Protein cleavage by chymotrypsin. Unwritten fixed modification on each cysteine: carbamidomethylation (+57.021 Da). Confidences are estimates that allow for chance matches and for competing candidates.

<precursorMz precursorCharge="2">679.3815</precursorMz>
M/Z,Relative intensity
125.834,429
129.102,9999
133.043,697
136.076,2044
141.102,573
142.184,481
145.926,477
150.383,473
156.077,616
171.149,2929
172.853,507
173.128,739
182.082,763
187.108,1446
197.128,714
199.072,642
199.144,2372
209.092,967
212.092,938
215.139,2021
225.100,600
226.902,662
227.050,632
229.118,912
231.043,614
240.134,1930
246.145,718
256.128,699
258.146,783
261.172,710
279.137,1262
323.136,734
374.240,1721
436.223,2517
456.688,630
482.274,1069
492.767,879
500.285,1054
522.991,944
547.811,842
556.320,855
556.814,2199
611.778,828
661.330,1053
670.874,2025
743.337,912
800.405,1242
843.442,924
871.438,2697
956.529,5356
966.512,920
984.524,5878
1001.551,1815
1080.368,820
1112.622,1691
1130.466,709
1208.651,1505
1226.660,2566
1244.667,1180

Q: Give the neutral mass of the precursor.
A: 1356.748 Da, obtained as 2 × (m/z − 1.00728).

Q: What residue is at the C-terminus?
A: Leucine or isoleucine, symbol L/I.

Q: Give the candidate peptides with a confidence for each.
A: KTNRGNEALKNL
Assignment confidence: 99%
Other possibilities: -

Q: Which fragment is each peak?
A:
984.524 → b9
956.529 → a9
871.438 → b8
1226.660 → b11
436.223 → b8^2+
556.814 → b10^2+
670.874 → precursor-NH3^2+
374.240 → y3
1112.622 → b10
1208.651 → b11-H2O
800.405 → b7
843.442 → a8
966.512 → b9-H2O
229.118 → y2-NH3
492.767 → b9^2+
547.811 → b10-H2O^2+
246.145 → y2

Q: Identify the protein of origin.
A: Large ribosomal subunit protein uL13 (rpl-13A, Q27389), residues 92 to 103.